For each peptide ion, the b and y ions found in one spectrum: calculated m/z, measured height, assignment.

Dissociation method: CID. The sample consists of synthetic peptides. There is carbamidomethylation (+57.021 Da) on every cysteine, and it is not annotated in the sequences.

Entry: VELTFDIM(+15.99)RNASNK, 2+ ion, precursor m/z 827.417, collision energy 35
261.156;2 y2
342.202;4 b3
348.188;4 y3
418.706;1 y7^2+
419.225;3 y4
443.250;4 b4
475.248;2 y8^2+
532.761;1 y9^2+
533.268;4 y5
561.287;3 b9^2+
590.318;2 b5
606.296;4 y10^2+
618.308;3 b10^2+
653.827;7 b11^2+
656.819;6 y11^2+
689.369;10 y6
697.343;5 b12^2+
705.345;11 b6
713.361;36 y12^2+
754.364;14 b13^2+
777.883;17 y13^2+
818.429;100 b7
836.404;3 y7
949.488;15 y8
965.465;2 b8
1064.515;9 y9
1121.566;5 b9
1211.584;5 y10
1235.609;3 b10
1306.646;5 b11
1312.631;4 y11
1393.678;4 b12
1507.721;7 b13

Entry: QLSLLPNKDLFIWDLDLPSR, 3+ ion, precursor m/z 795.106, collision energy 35
242.150;4 b2
262.151;6 y2
294.161;4 y5^2+
329.182;4 b3
350.703;4 y6^2+
359.204;62 y3
408.217;4 y7^2+
442.266;14 b4
447.774;6 b8^2+
472.288;69 y4
501.256;19 y8^2+
505.287;10 b9^2+
555.350;43 b5
557.798;11 y9^2+
561.830;19 b10^2+
587.315;72 y5
631.332;19 y10^2+
635.364;24 b11^2+
652.403;11 b6
687.874;26 y11^2+
691.906;28 b12^2+
700.399;54 y6
745.388;24 y12^2+
766.446;89 b7
784.945;22 b13^2+
809.435;6 y13^2+
815.426;54 y7
842.459;46 b14^2+
866.457;17 y14^2+
894.541;17 b8
899.001;38 b15^2+
914.983;89 y15^2+
956.514;71 b16^2+
971.525;24 y16^2+
1001.505;100 y8
1009.568;14 b9
1013.056;28 b17^2+
1028.067;14 y17^2+
1061.583;62 b18^2+
1071.583;72 y18^2+
1105.099;19 b19^2+
1114.589;17 y9
1122.652;8 b10
1128.125;15 y19^2+
1261.658;8 y10
1269.720;17 b11
1374.742;3 y11
1382.804;10 b12
1489.769;1 y12
1568.884;1 b13

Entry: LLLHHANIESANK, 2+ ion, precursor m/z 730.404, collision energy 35
227.175;3 b2
261.156;5 y2
332.193;3 y3
340.259;2 b3
388.201;2 y7^2+
400.232;1 b7^2+
419.225;21 y4
456.774;43 b8^2+
477.318;18 b4
492.249;15 y9^2+
521.296;6 b9^2+
548.267;13 y5
560.778;63 y10^2+
564.812;8 b10^2+
600.330;13 b11^2+
614.377;20 b5
617.320;42 y11^2+
657.352;10 b12^2+
661.352;7 y6
673.862;7 y12^2+
685.414;14 b6
775.394;20 y7
799.457;10 b7
846.432;62 y8
912.541;22 b8
983.490;100 y9
1041.584;39 b9
1120.549;21 y10
1128.616;5 b10
1199.653;11 b11
1233.633;5 y11
1313.696;8 b12

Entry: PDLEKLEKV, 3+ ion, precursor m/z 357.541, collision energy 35
118.086;6 y1
213.087;18 b2
244.658;24 y4^2+
246.181;6 y2
292.158;2 b5^2+
308.705;10 y5^2+
326.171;8 b3
348.700;14 b6^2+
375.224;12 y3
413.221;2 b7^2+
429.768;46 y7^2+
455.214;14 b4
477.269;74 b8^2+
487.282;100 y8^2+
488.308;20 y4
583.309;8 b5
616.403;2 y5